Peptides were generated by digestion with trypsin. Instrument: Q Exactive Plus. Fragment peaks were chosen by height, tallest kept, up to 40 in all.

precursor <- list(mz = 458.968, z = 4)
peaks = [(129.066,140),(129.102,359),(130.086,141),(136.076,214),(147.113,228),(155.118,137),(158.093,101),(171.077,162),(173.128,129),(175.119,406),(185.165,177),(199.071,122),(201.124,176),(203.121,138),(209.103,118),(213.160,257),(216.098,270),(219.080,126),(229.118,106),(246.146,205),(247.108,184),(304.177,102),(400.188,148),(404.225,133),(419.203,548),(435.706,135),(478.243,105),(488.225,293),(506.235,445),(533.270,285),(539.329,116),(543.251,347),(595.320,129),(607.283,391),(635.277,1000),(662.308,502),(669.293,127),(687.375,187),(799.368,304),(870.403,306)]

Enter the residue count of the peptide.
15 residues long.

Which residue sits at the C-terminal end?
Arginine (R)

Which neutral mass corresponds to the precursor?
From (m/z − 1.00728) × 4 we get 1831.843 Da.

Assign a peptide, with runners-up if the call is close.
RFDSELSQAHEETQR
Posterior probability: 0.99

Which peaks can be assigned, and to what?
158.093 [y1-NH3]; 173.128 [int. LS-CO]; 175.119 [y1]; 201.124 [int. LS]; 209.103 [int. AH]; 216.098 [int. SQ]; 304.177 [b2]; 400.188 [y6^2]; 404.225 [y3]; 419.203 [b3]; 435.706 [y7^2]; 478.243 [a4]; 488.225 [b4-H2O]; 506.235 [b4]; 533.270 [y4]; 543.251 [y9^2]; 607.283 [a5]; 635.277 [b5]; 662.308 [y5]; 799.368 [y6]; 870.403 [y7]

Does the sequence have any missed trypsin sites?
The sequence shows 1: after R1.

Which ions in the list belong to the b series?
b2, b3, b4 and b5.

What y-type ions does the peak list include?
y1, y3, y4, y5, y6, y7 and y9.

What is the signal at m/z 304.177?
At m/z 304.177 the ion is b2, which denotes the first 2 residues (RF), charge 1+.